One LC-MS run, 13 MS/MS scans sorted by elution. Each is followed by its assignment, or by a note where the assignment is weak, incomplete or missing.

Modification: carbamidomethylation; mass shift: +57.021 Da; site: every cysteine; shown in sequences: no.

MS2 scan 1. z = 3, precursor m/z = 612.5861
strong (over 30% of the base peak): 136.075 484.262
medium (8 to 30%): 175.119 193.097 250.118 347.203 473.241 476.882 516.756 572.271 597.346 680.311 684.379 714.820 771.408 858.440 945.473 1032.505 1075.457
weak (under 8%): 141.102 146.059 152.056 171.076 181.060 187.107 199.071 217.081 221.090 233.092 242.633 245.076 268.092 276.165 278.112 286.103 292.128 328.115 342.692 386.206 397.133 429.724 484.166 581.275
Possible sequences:
* AGYST[+79.9663]DESSSSSLHATR [moderate]
* AGYS[+79.9663]TDESSSSSLHATR [very weak]
Fragment matches (top candidate):
- imm Y, 136.08
- y1, 175.12
- int(GY-CO), 193.10
- int(ES-H2O), 199.07
- int(ES), 217.08
- int(GY), 221.09
- y4 2+, 242.63
- int(DE), 245.08
- y2, 276.17
- b3, 292.13
- y6 2+, 342.69
- y3, 347.20
- y7 2+, 386.21
- y8 2+, 429.72
- y9 2+, 473.24
- y4, 484.26
- y10 2+, 516.76
- y11-H2O 2+, 572.27
- y11 2+, 581.28
- y5, 597.35
- y13-H3PO4 2+, 680.31
- y6, 684.38
- y7, 771.41
- y8, 858.44
- y9, 945.47
- y10, 1032.51

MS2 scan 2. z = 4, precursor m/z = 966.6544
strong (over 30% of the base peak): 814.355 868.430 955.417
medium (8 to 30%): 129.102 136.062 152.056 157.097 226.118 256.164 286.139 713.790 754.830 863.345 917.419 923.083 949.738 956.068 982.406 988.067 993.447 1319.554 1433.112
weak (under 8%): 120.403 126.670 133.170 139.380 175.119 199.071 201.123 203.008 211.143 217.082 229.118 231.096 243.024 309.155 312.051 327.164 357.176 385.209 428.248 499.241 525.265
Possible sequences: unknown

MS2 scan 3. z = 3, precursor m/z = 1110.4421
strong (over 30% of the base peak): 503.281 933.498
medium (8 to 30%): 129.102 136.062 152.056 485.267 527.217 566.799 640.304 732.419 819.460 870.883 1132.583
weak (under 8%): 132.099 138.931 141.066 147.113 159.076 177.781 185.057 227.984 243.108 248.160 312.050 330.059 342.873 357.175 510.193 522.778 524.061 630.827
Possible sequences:
* GTGS[+79.9663]GGQLQDLDCSSS[+79.9663]DDEGAAQNSTKPSATK [very weak]
* GTGS[+79.9663]GGQLQDLDCSS[+79.9663]SDDEGAAQNSTKPSATK [very weak]
* GTGS[+79.9663]GGQLQDLDCS[+79.9663]SSDDEGAAQNSTKPSATK [very weak]
Fragment matches (top candidate):
- y1-H2O, 129.10
- b2-H2O, 141.07
- y1, 147.11
- b2, 159.08
- int(QN), 243.11
- y2, 248.16
- int(LQD), 357.18
- y5-H2O, 485.27
- y5, 503.28
- b7-H3PO4, 527.22
- y11 2+, 566.80
- y13 2+, 630.83
- b8-H3PO4, 640.30
- y7, 732.42
- y8, 819.46
- y9, 933.50
- y11, 1132.58

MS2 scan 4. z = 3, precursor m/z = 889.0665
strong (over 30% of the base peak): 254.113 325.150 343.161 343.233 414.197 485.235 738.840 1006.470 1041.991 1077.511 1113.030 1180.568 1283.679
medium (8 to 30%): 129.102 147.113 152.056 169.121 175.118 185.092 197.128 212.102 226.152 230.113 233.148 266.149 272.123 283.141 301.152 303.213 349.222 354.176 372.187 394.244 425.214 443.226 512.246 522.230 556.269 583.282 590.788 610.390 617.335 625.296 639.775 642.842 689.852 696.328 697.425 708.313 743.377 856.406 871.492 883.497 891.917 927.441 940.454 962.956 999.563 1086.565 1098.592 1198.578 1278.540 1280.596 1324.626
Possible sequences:
* [+42.0106]-AASAAAASAAAASAASGSPGPGEGS[+79.9663]AGGEKR [very strong]
Mass error: -0.0 ppm; Cleavages seen: 12 of 30; Residues whose order the peaks leave open: A1-A2, S8-A11, S13-S18, P19-S25, A26-E29
Fragment matches:
- y1, 175.12
- b2, 185.09
- int(GPG), 212.10
- int(ASA), 230.11
- b3-H2O, 254.11
- b3, 272.12
- y2, 303.21
- b4-H2O, 325.15
- b4, 343.16
- int(GGEK), 372.19
- b5, 414.20
- b6, 485.24
- b7, 556.27
- y13-H3PO4 2+, 590.79
- y6, 617.34
- b8-H2O, 625.30
- y13 2+, 639.78
- b9-H2O, 696.33
- y8-H3PO4, 743.38
- b11, 856.41
- y21-H3PO4 2+, 891.92
- b12, 927.44
- y23-H3PO4 2+, 962.96
- y24-H3PO4 2+, 1006.47
- y25-H3PO4 2+, 1041.99
- y26-H3PO4 2+, 1077.51
- y27-H3PO4 2+, 1113.03
- y13-H3PO4, 1180.57
- y13, 1278.54
- y15-H3PO4, 1324.63

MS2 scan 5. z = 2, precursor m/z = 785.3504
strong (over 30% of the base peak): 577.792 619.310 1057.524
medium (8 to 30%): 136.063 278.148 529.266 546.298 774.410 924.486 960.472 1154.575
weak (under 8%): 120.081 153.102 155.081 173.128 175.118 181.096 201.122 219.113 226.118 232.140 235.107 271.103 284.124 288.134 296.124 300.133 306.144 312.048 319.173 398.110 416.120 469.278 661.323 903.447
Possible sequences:
* FST[+79.9663]PPGELDGGISGR [very strong]
Mass error: -0.6 ppm; Cleavages seen: 11 of 14; Residues whose order the peaks leave open: F1-S2, G10-I12
Fragment matches:
- imm F, 120.08
- int(PG), 155.08
- int(IS-CO), 173.13
- y1, 175.12
- int(IS), 201.12
- y2, 232.14
- b2, 235.11
- int(PGE), 284.12
- y3, 319.17
- b3-H2O, 398.11
- b3, 416.12
- y11 2+, 529.27
- y6, 546.30
- y12 2+, 577.79
- y13-H3PO4 2+, 619.31
- y7, 661.32
- y8, 774.41
- y9, 903.45
- y10, 960.47
- y11, 1057.52
- y12, 1154.58

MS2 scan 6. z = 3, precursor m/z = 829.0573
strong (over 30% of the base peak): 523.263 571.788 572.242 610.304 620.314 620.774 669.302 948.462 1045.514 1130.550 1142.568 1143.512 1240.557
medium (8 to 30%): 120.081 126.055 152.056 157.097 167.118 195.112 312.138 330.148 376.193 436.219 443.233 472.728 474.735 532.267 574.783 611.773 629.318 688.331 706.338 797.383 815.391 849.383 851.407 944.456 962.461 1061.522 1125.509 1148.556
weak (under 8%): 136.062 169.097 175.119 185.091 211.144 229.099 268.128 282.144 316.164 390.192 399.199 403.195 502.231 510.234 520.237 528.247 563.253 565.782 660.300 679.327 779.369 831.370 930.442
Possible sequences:
* IPMTPTSSFVSPPPPTAS[+79.9663]PHSNR [strong]
Mass error: -0.3 ppm; Cleavages seen: 11 of 22; Residues whose order the peaks leave open: I1-P2, M3-T4, P5-S8, P14-S18, P19-H20, S21-N22
Fragment matches:
- imm F, 120.08
- int(SP-CO), 157.10
- int(PP-CO), 167.12
- y1, 175.12
- int(SP), 185.09
- int(PP), 195.11
- b2, 211.14
- int(PM), 229.10
- int(SPP), 282.14
- int(PMT-H2O), 312.14
- int(PMT), 330.15
- y3, 376.19
- b4, 443.23
- y9-H3PO4 2+, 474.74
- int(PTSSF), 520.24
- y10-H3PO4 2+, 523.26
- int(PMTPT), 528.25
- y10-H2O 2+, 563.25
- y11-H3PO4 2+, 571.79
- y10 2+, 572.24
- y5, 610.30
- y11-H2O 2+, 611.77
- y12-H3PO4 2+, 620.31
- y11 2+, 620.77
- y12-H2O 2+, 660.30
- y12 2+, 669.30
- y6-H3PO4, 679.33
- b8-H2O, 797.38
- b8, 815.39
- y8-H3PO4, 851.41
- b9-H2O, 944.46
- y9-H3PO4, 948.46
- b9, 962.46
- y10-H3PO4, 1045.51
- b10, 1061.52
- b11-H2O, 1130.55
- y11-H3PO4, 1142.57
- y10, 1143.51
- b11, 1148.56
- y11, 1240.56

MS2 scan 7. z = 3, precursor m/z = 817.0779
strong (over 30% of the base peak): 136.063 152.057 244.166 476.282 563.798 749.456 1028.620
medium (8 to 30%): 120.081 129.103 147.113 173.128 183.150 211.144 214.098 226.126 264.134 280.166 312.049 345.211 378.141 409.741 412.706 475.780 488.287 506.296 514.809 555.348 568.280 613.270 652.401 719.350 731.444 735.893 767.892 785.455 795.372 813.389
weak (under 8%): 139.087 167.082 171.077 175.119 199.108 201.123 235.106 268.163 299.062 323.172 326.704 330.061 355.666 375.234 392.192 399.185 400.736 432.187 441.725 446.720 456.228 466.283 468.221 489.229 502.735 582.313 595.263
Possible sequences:
* LSPFHGSSPPQSTPLS[+79.9663]PPPLTPK [very strong]
Mass error: +1.2 ppm; Cleavages seen: 10 of 22; Residues whose order the peaks leave open: L1-S2, P3-S8, P9-Q11, S12-T13, P14-S16, P19-L20
Fragment matches:
- imm F, 120.08
- y1-H2O, 129.10
- y1, 147.11
- a2, 173.13
- int(PL-CO), 183.15
- int(TP), 199.11
- b2, 201.12
- int(PL), 211.14
- y2, 244.17
- b3-H2O, 280.17
- int(PPQ), 323.17
- y6 2+, 326.70
- y3, 345.21
- y7 2+, 375.23
- int(PLS[+79.9663]), 378.14
- y8-H3PO4 2+, 409.74
- b9-H2O 2+, 446.72
- y9-H3PO4 2+, 466.28
- int(PPPLT), 506.30
- y10-H3PO4 2+, 514.81
- y5, 555.35
- y10 2+, 563.80
- b11 2+, 568.28
- int(PFHGSS), 613.27
- y6, 652.40
- y7-H2O, 731.44
- y7, 749.46
- b8-H2O, 795.37
- b8, 813.39
- y10-H3PO4, 1028.62

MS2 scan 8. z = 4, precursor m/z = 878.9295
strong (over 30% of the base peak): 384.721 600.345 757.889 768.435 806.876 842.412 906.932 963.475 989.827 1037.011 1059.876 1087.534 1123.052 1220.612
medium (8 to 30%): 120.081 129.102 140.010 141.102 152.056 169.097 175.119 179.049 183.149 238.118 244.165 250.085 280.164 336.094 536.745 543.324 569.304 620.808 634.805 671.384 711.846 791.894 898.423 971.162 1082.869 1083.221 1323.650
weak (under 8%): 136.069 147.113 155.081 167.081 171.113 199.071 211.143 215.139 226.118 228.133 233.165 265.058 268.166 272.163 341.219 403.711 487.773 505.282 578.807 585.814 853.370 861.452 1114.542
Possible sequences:
* APS[+79.9663]PLGPTRDPVATFLETCREPGSQPAGPASLR [very strong]
Mass error: -0.9 ppm; Cleavages seen: 17 of 32; Residues whose order the peaks leave open: A1-P2, P4-L5, G6-D10, P11-V12, C19-E21, P22-Q25, P29-L32
Fragment matches:
- imm F, 120.08
- a2, 141.10
- int(GP), 155.08
- b2, 169.10
- int(LG), 171.11
- y1, 175.12
- int(PL-CO), 183.15
- int(PL), 211.14
- int(QP), 226.12
- b3-H3PO4, 238.12
- int(PS[+79.9663]), 265.06
- int(PLG), 268.17
- y5 2+, 272.16
- b3, 336.09
- y8 2+, 384.72
- b6-H3PO4, 505.28
- b10 2+, 536.75
- y5, 543.32
- y12 2+, 569.30
- b12-H3PO4 2+, 585.81
- y6, 600.35
- b12 2+, 634.81
- y7, 671.38
- b14-H2O 2+, 711.85
- y8, 768.44
- y15 2+, 791.89
- y16 2+, 842.41
- y17-NH3 2+, 898.42
- y17 2+, 906.93
- y18 2+, 963.48
- y28 3+, 989.83
- y19 2+, 1037.01
- y30 3+, 1059.88
- y20 2+, 1087.53
- y21-NH3 2+, 1114.54
- y21 2+, 1123.05

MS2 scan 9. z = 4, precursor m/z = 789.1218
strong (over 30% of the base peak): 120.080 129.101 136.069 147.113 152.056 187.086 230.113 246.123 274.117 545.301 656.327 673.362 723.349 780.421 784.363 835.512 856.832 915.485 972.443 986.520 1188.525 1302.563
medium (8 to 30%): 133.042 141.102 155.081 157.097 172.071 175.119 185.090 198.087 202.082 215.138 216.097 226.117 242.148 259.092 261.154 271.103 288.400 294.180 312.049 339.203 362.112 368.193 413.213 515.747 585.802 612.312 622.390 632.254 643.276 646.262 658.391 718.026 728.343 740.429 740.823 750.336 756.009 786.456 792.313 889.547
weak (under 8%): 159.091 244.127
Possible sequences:
* NSCISEEERDAYEELLTQAEIQGNINK [strong]
Mass error: +0.4 ppm; Cleavages seen: 11 of 26; Residues whose order the peaks leave open: N1-S2, I4-A11, Y12-E13, L15-Q18, E20-I21, G23-I25
Fragment matches:
- y1-H2O, 129.10
- imm C(cam), 133.04
- y1, 147.11
- b2, 202.08
- y2-NH3, 244.13
- y2, 261.15
- b3, 362.11
- int(IQGN), 413.21
- y5, 545.30
- b11 2+, 646.26
- y6-NH3, 656.33
- y6, 673.36
- b13 2+, 792.31
- b14 2+, 856.83
- y8, 915.49
- y9, 986.52

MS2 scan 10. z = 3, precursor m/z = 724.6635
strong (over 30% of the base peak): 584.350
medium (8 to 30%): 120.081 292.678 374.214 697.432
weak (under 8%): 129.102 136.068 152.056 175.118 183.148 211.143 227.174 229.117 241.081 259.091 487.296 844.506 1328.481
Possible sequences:
* LLS[+79.9663]SESEDEEEFIPLAQR [very weak]
* LLSS[+79.9663]ESEDEEEFIPLAQR [very weak]
* LLSSES[+79.9663]EDEEEFIPLAQR [very weak]
Fragment matches (top candidate):
- imm F, 120.08
- y1, 175.12
- int(IP-CO), 183.15
- int(IP), 211.14
- b2, 227.17
- int(EE-H2O), 241.08
- int(EE), 259.09
- y5 2+, 292.68
- y3, 374.21
- y4, 487.30
- y5, 584.35
- y6, 697.43
- y7, 844.51
- b11, 1328.48

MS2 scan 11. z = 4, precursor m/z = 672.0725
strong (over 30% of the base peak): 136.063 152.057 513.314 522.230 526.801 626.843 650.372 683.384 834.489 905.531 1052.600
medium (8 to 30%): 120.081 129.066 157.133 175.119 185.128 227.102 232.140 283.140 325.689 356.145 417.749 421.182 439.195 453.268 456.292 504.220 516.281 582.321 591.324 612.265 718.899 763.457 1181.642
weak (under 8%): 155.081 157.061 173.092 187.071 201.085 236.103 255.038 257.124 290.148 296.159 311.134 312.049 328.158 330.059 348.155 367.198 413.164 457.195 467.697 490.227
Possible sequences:
* SS[+79.9663]PGQTPEEGAQALAEFAALHGPALR [strong]
* S[+79.9663]SPGQTPEEGAQALAEFAALHGPALR [very weak]
Mass error: +0.5 ppm; Cleavages seen: 13 of 25; Residues whose order the peaks leave open: S1-S2, P3-Q12, P23-L25
Fragment matches (top candidate):
- imm F, 120.08
- int(GA), 129.07
- int(PG), 155.08
- b2-H3PO4, 157.06
- int(AL-CO), 157.13
- int(AE-CO), 173.09
- y1, 175.12
- int(AL), 185.13
- int(EG), 187.07
- int(AE), 201.09
- int(PE), 227.10
- b2, 255.04
- int(GAQ), 257.12
- int(PGQ), 283.14
- int(FAA), 290.15
- b4-H3PO4, 311.13
- y6 2+, 325.69
- int(GAQA), 328.16
- int(AEF), 348.16
- int(PEE), 356.15
- int(PEEG), 413.16
- y8 2+, 417.75
- b5-H3PO4, 439.20
- y9 2+, 453.27
- y4, 456.29
- int(TPEE), 457.20
- y5, 513.31
- y10 2+, 526.80
- y11-H2O 2+, 582.32
- y11 2+, 591.32
- int(PEEGAQ), 612.27
- y12 2+, 626.84
- y6, 650.37
- y13 2+, 683.38
- y14 2+, 718.90
- y7, 763.46
- y8, 834.49
- y9, 905.53
- y10, 1052.60
- y11, 1181.64

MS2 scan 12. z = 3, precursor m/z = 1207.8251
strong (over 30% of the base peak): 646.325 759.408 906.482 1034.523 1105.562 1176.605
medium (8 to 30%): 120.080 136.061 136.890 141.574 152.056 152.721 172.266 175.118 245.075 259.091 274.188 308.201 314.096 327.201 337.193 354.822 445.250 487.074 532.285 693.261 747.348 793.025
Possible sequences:
* VREDDEDS[+79.9663]DDDGSDEEIDESLAAQFLNSGNVR [weak]
* VREDDEDSDDDGS[+79.9663]DEEIDESLAAQFLNSGNVR [very weak]
* VREDDEDSDDDGSDEEIDES[+79.9663]LAAQFLNSGNVR [very weak]
Fragment matches (top candidate):
- b2-NH3 2+, 120.08
- y1, 175.12
- int(ED), 245.08
- int(EE), 259.09
- y2, 274.19
- y4, 445.25
- y5, 532.29
- y6, 646.33
- y7, 759.41
- y8, 906.48
- y9, 1034.52
- y10, 1105.56
- y11, 1176.61

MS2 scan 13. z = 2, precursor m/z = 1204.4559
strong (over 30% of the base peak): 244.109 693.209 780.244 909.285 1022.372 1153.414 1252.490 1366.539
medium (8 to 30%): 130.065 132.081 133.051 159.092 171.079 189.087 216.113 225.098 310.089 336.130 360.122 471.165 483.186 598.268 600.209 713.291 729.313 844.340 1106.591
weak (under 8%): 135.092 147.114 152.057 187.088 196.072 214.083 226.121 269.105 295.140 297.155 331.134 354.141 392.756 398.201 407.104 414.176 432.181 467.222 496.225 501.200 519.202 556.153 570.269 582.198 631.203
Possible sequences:
* GWSTSENS[+79.9663]LNVMLESHMDCM [weak]
* GWSTS[+79.9663]ENSLNVMLESHMDCM [very weak]
* GWST[+79.9663]SENSLNVMLESHMDCM [very weak]
Fragment matches (top candidate):
- imm W, 159.09
- int(ST), 189.09
- a2, 216.11
- int(SH), 225.10
- b2, 244.11
- int(HM), 269.11
- y2, 310.09
- b3, 331.13
- int(ESH-H2O), 336.13
- int(ESH), 354.14
- y3-H2O, 407.10
- b4-H2O, 414.18
- b4, 432.18
- int(LESH), 467.22
- int(SHMD), 471.17
- b5-H2O, 501.20
- y4, 556.15
- y5, 693.21
- y6, 780.24
- y7, 909.29
- y8, 1022.37
- y9, 1153.41
- y10, 1252.49
- y11, 1366.54

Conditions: The sample comes from Homo sapiens. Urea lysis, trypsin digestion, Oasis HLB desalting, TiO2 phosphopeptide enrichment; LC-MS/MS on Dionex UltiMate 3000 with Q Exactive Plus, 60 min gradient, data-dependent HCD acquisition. Sample conditions: material: cancer cell line. Digestion: trypsin. MS instrument: Q Exactive Plus.